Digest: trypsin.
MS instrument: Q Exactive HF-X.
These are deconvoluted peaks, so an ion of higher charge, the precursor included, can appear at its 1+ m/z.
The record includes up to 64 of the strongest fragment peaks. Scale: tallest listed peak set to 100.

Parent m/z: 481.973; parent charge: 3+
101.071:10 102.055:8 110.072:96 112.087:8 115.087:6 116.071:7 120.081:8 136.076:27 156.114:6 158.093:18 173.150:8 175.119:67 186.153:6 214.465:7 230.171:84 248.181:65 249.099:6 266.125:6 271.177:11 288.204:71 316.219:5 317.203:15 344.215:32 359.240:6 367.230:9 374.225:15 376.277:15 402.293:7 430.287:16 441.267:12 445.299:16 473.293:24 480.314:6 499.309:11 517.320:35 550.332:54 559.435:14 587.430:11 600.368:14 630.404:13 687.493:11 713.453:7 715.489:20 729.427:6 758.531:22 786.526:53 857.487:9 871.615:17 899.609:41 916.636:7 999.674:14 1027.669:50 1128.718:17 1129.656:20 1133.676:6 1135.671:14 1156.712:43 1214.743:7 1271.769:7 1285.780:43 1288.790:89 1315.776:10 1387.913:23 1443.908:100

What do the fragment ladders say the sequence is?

The precursor appears at m/z 481.973 with charge 3+; its neutral mass is 1442.897 Da.

Here is the y series, read from the C-terminus and starting from water plus a proton (19.018):
y1 175.119: +156.101 = R
y2 288.204: +113.085 = L/I
y? 729.427: +441.223 = a gap of unknown composition
y? 857.487: +128.060 = Q
Last y -> MH+ (whole peptide): 586.42 = K(+229.16) with the terminal +229.16

b series, read from the N-terminus, starting from a proton (1.007):
b1 587.430: +586.423 = K(+229.16) with the terminal +229.16
b2 715.489: +128.059 = Q
b3 786.526: +71.037 = A
b4 899.609: +113.083 = L/I
b5 1027.669: +128.060 = Q
b6 1156.712: +129.043 = E
What remains between the final b ion and the whole peptide (MH+, less water)? 269.18 = a gap that may be L/I + R (this step gives no order)

Match = (tmt)-K(tmt)QAIQELR, mass (calc.) = 1442.897 Da. Note that the steps do not separate L from I.

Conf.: 0.99
Peak assignments: 101.071 (imm(Q)), 102.055 (imm(E)), 112.087 (imm(R-NH3)), 158.093 (y1-NH3), 175.119 (y1), 230.171 (cleaved tag), 271.177 (y2-NH3), 288.204 (y2), 559.435 (a1), 587.430 (b1), 687.493 (a2), 715.489 (b2), 729.427 (y6), 758.531 (a3), 786.526 (b3), 857.487 (y7), 871.615 (a4), 899.609 (b4), 999.674 (a5), 1027.669 (b5), 1128.718 (a6), 1156.712 (b6), 1443.908 (parent)